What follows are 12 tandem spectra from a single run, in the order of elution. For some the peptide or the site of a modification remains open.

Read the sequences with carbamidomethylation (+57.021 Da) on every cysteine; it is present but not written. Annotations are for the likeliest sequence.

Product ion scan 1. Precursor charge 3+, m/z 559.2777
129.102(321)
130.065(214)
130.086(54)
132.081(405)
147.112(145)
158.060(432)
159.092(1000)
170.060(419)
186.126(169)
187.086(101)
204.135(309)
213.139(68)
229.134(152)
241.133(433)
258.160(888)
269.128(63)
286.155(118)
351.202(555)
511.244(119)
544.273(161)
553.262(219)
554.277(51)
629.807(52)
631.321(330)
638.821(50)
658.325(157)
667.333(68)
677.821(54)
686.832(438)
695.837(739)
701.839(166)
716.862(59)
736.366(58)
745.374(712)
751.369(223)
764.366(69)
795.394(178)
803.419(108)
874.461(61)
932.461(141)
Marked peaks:
ion	m/z
y1	147.112
y2	204.135
y3	351.202
y5	553.262
y6	795.394
y7	932.461
y9²⁺	631.321
y10²⁺	695.837
y11²⁺	745.374
b2	286.155
y1-H2O	129.102
y1-NH3	130.086
y10-H2O²⁺	686.832
y11-H2O²⁺	736.366
a2	258.160
immonium W	159.092
Shortlist:
#1 WVESK(gg)HK(gg)SDFGK (90%)
Calculated monoisotopic mass: 1674.8114 Da
Source protein: Calreticulin (Calr, P14211)
Residues: 37-48
Protein's organism: Mus musculus

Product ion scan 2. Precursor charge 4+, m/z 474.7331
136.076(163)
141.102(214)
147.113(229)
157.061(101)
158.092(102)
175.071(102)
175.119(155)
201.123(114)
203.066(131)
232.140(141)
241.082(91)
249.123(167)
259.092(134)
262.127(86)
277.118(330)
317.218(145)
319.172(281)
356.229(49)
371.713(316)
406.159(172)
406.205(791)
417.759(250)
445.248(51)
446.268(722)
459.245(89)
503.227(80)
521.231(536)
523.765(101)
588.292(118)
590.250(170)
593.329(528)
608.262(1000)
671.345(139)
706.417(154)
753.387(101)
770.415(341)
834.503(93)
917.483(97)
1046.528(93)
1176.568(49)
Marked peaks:
ion	m/z
y1	175.119
y2	232.140
y3	319.172
y4	406.205
y5	521.231
y6	608.262
b5	671.345
b6	770.415
b7	917.483
b7²⁺	459.245
b8	1046.528
b8²⁺	523.765
b9²⁺	588.292
y1-NH3	158.092
y6-H2O	590.250
b6-NH3	753.387
internal-SS-H2O	157.061
internal-SS	175.071
internal-IS	201.123
internal-SN(deam)	203.066
internal-EE-H2O	241.082
internal-FE-CO	249.123
internal-EE	259.092
internal-FE	277.118
internal-FEE	406.159
Shortlist:
#1 K(gg)KENGVFEEISN(deam)SSGR (90%)
Calculated monoisotopic mass: 1894.9021 Da
Source protein: Neuroplastin (Nptn, P97300)
Residues: 272-287
Protein's organism: Mus musculus

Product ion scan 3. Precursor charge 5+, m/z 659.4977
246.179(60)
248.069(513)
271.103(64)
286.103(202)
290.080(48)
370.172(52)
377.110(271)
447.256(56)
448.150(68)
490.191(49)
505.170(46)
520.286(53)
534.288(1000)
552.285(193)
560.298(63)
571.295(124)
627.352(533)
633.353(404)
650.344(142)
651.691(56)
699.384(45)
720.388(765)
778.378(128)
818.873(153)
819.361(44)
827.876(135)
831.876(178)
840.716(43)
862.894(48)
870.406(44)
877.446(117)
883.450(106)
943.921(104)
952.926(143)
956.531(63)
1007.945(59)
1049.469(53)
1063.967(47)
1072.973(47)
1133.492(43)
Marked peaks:
ion	m/z
y2	246.179
y4	447.256
y5	534.288
y6	633.353
y7	720.388
y8	883.450
b2	248.069
b3	377.110
b4	448.150
b5	505.170
internal-CE	290.080
Shortlist:
#1 SCEAGYSPSYKEDK(gg)HFGYTSYSVSNSVK picked at isotope +2 (45%)
#2 SCEAGYSPSYK(gg)EDKHFGYTSYSVSNSVK picked at isotope +2 (45%)
Positional isomers that this scan does not fully resolve.
Source protein: Cathepsin B (Ctsb, P10605)
Residues: 210-237
Protein's organism: Mus musculus

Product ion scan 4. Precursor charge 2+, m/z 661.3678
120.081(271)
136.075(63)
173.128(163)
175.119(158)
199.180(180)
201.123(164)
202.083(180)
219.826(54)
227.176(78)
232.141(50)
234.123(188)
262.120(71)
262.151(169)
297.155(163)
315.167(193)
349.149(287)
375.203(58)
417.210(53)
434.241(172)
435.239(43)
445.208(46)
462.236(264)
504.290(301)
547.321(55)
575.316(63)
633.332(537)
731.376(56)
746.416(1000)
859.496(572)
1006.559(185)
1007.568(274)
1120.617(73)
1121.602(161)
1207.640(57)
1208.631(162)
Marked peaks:
ion	m/z
y1	175.119
y2	262.151
y3	504.290
y4	633.332
y5	746.416
y6	859.496
y7	1006.559
y8	1120.617
y9	1207.640
b2	201.123
b3	315.167
b4	462.236
b5	575.316
b3-H2O	297.155
b4-NH3	445.208
a2	173.128
a4	434.241
a5	547.321
internal-LL-CO	199.180
internal-SN	202.083
internal-LL	227.176
internal-NF-CO	234.123
internal-NF	262.120
internal-SNF	349.149
internal-NFL	375.203
immonium F	120.081
y7 isotope	1007.568
Shortlist:
#1 ISNFLLEK(gg)SR picked at isotope +1 (99%)
Calculated monoisotopic mass: 1319.7197 Da

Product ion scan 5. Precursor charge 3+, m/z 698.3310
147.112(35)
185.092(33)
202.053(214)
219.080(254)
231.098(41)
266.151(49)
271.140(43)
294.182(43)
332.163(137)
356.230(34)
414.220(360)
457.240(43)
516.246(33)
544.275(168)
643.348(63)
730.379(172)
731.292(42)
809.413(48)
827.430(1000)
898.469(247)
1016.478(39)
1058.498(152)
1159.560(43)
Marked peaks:
ion	m/z
y1	147.112
y2	294.182
y3	457.240
y4	544.275
y5	643.348
y6	730.379
y7	827.430
y7²⁺	414.220
y8	898.469
y9	1058.498
y10	1159.560
b2	219.080
b3	332.163
y7-H2O	809.413
b8-H2O	1016.478
internal-PS	185.092
internal-TE	231.098
internal-LK(gg)	356.230
Shortlist:
#1 AM(ox)LK(gg)TEETCAPSVSYFK picked at isotope +1 (99%)
Calculated monoisotopic mass: 2090.9653 Da
Source protein: G1/S-specific cyclin-D1 (Ccnd1, P25322)
Residues: 30-46
Protein's organism: Mus musculus

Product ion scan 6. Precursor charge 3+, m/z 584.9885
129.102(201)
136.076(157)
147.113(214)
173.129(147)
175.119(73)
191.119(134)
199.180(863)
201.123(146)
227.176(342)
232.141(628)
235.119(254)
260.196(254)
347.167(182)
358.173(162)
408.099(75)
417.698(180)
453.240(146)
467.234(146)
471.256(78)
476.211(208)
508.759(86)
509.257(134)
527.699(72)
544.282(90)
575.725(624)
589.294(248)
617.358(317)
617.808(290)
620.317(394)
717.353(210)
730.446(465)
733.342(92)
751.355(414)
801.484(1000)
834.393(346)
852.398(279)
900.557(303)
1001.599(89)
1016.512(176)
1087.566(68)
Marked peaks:
ion	m/z
y1	147.113
y2	260.196
y4	617.358
y5	730.446
y6	801.484
y7	900.557
y8	1001.599
b2	235.119
b7	620.317
b8	751.355
b9	852.398
y1-H2O	129.102
b8-H2O	733.342
b9-H2O	834.393
b9-H2O²⁺	417.698
b10-H2O²⁺	467.234
internal-TV-CO	173.129
internal-TV	201.123
internal-K(gg)D	358.173
internal-LK(gg)D	471.256
Shortlist:
#1 HPLTGGGMTVALK(gg)DIK picked at isotope +1 (99%)
Calculated monoisotopic mass: 1750.9400 Da
Source protein: Squalene monooxygenase (Sqle, P52019)
Residues: 412-427
Protein's organism: Mus musculus

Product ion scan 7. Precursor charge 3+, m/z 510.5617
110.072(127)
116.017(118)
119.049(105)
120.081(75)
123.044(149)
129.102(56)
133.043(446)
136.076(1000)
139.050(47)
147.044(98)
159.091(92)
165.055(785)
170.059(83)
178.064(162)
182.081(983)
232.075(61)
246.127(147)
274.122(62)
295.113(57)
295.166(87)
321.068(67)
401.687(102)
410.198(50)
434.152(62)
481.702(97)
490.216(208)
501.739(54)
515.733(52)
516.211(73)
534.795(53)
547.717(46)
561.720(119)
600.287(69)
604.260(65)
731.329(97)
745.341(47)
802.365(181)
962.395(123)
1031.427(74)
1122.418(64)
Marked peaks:
ion	m/z
y1	182.081
y2	295.166
b4	600.287
b5	731.329
b6	802.365
b6²⁺	401.687
b7	962.395
b7²⁺	481.702
b8	1122.418
b8²⁺	561.720
internal-AC	232.075
internal-CL-CO	246.127
internal-CL	274.122
internal-YM	295.113
internal-CC	321.068
internal-CCL	434.152
immonium H	110.072
immonium C(cam)	133.043
immonium Y	136.076
Shortlist:
#1 HGK(gg)YMACCLLY (99%)
Calculated monoisotopic mass: 1528.6625 Da

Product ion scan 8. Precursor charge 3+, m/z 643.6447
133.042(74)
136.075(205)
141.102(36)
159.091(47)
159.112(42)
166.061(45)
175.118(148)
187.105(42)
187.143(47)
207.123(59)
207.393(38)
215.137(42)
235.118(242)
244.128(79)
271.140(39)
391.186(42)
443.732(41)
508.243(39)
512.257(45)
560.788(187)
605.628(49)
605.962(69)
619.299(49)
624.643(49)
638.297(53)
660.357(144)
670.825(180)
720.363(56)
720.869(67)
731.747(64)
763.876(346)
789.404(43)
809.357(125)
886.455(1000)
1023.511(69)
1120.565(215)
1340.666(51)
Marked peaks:
ion	m/z
y1	175.118
y4	660.357
y5	789.404
y6	886.455
y6²⁺	443.732
y7	1023.511
y7²⁺	512.257
y8	1120.565
y8²⁺	560.788
y10	1340.666
y10²⁺	670.825
y11²⁺	720.363
y12²⁺	763.876
b6	809.357
a1	133.042
internal-SV-CO	159.112
internal-SV	187.105
internal-PH-CO	207.123
internal-PH	235.118
internal-SVG	244.128
immonium Y	136.075
immonium W	159.091
y11²⁺ isotope	720.869
Shortlist:
#1 CK(gg)SVGYPHPEWIWR (99%)
Calculated monoisotopic mass: 1927.9152 Da
Source protein: Neuroplastin (Nptn, P97300)
Residues: 258-271
Protein's organism: Mus musculus

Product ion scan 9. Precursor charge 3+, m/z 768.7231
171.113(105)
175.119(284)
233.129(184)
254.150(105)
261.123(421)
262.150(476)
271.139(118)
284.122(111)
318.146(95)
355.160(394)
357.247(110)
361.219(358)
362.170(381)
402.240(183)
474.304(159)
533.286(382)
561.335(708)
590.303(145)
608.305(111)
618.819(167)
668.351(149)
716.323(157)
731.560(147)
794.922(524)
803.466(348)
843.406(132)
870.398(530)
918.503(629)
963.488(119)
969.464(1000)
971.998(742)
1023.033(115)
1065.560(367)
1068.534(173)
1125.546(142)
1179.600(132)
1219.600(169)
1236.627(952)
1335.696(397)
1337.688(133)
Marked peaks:
ion	m/z
y1	175.119
y2	262.150
y3	361.219
y4	474.304
y5	561.335
y6	803.466
y6²⁺	402.240
y7	918.503
y8	1065.560
y8²⁺	533.286
y9	1179.600
y9²⁺	590.303
y10	1236.627
y10²⁺	618.819
y11	1335.696
y11²⁺	668.351
y14²⁺	794.922
y18²⁺	971.998
b2	261.123
b3	362.170
b7	716.323
b9	870.398
b10	969.464
b11	1068.534
b12	1125.546
y10-NH3	1219.600
a2	233.129
internal-PGV	254.150
internal-VGN	271.139
internal-PGE	284.122
internal-PGEA	355.160
Shortlist:
#1 YPTPGEAPGVVGNFN(deam)K(gg)SIVSR (90%)
Calculated monoisotopic mass: 2303.1546 Da
Source protein: Phospholipid-transporting ATPase ABCA1 (Abca1, P41233)
Residues: 84-104
Protein's organism: Mus musculus

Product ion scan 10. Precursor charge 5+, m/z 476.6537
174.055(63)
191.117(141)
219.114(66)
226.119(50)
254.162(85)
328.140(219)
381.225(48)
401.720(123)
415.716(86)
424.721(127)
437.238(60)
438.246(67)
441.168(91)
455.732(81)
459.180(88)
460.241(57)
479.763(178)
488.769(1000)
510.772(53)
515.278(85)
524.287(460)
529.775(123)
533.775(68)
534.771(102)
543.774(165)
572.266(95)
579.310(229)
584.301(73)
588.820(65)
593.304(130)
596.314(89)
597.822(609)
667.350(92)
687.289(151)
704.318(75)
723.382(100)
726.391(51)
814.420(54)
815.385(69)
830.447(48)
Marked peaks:
ion	m/z
y3	381.225
y3²⁺	191.117
y4	438.246
y7	723.382
y9²⁺	488.769
y10²⁺	524.287
y11²⁺	597.822
y14²⁺	726.391
b2	328.140
b3	459.180
b4	572.266
b5	687.289
b6	815.385
b9²⁺	543.774
b10²⁺	593.304
y9-H2O²⁺	479.763
y10-H2O²⁺	515.278
y11-H2O²⁺	588.820
y13-NH3²⁺	667.350
b3-H2O	441.168
b7-H2O²⁺	455.732
b9-H2O²⁺	534.771
b10-H2O²⁺	584.301
internal-FA	219.114
internal-PR	254.162
internal-PRPSTG	596.314
Shortlist:
#1 HW(kyn)MLDKLTGVFAPRPSTGPHK (90%)
Calculated monoisotopic mass: 2378.2318 Da
Source protein: Small ribosomal subunit protein eS4 (Rps4x, P62702)
Residues: 17-37
Protein's organism: Mus musculus

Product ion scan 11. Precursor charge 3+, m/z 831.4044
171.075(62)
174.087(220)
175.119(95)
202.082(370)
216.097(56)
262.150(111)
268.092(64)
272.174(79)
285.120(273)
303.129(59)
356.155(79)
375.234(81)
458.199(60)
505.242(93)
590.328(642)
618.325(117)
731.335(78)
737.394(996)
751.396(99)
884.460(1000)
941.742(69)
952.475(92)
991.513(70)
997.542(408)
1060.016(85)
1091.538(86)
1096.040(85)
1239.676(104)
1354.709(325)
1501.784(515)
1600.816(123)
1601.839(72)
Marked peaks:
ion	m/z
y1	175.119
y2	262.150
y3	375.234
y5	590.328
y6	737.394
y7	884.460
y8	997.542
y9	1239.676
y10	1354.709
y11	1501.784
y11²⁺	751.396
y15²⁺	952.475
y17²⁺	1060.016
b2	202.082
b3	303.129
b3-H2O	285.120
b4-H2O	356.155
a2	174.087
internal-TN	216.097
internal-FDK(gg)	505.242
internal-FDK(gg)L	618.325
Shortlist:
#1 NSTATNDSTVFDK(gg)LFFSQLSR (99%)
Calculated monoisotopic mass: 2491.1979 Da
Source protein: Leukocyte antigen CD37 (Cd37, Q61470)
Residues: 183-203
Protein's organism: Mus musculus

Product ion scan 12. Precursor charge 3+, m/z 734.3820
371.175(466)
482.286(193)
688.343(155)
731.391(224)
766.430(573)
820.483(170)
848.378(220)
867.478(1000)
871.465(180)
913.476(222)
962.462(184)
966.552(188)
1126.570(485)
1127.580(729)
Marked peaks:
ion	m/z
y4	482.286
y7	766.430
y8	867.478
y9	966.552
y10	1126.570
b3	371.175
b6	688.343
b7	848.378
y10 isotope	1127.580
Shortlist:
#1 CPIFLGCIICVTGLNGIHR picked at isotope +1 (90%)
Calculated monoisotopic mass: 2199.1115 Da
Source protein: DNA topoisomerase 2-binding protein 1 (Topbp1, Q6ZQF0)
Residues: 197-215
Protein's organism: Mus musculus

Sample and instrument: This one is from Mus musculus. The sample: material: macrophages; treatment: vehicle (PBS); extract: K-ε-GG ubiquitin remnant peptide enrichment. Digestion enzyme: trypsin. Acquisition details: instrument Q Exactive, fragmentation HCD.